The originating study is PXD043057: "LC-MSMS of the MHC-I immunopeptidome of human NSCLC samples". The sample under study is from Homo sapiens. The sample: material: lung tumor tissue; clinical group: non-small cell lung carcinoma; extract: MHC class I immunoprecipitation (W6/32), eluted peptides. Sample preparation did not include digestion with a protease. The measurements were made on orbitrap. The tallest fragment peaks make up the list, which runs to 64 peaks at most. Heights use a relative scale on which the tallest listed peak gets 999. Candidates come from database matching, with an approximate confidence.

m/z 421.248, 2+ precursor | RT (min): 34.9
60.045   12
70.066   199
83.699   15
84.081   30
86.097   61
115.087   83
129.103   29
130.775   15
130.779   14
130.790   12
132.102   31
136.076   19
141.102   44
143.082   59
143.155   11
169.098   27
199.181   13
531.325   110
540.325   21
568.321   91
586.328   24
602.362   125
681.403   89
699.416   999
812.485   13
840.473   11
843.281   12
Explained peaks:
132.102,y1
531.325,y5
602.362,y6
699.416,y7
143.082,b2
568.321,b6
681.403,y7-H2O
115.087,a2
540.325,a6
141.102,int(AP-CO)
169.098,int(AP)
70.066,immonium P
86.097,immonium L/I
Likeliest peptide: AAPATRAAL, probability 0.99
Mods: none | Molecular formula: C36H64N12O11 | Explained intensity: 89% | Bond coverage: 5 of 8 | Source protein: Solute carrier family 15 member 4 (SLC15A4, Q8N697) | Position in protein: 124-132 | Taxon: Homo sapiens | Neutral mass: 840.481 Da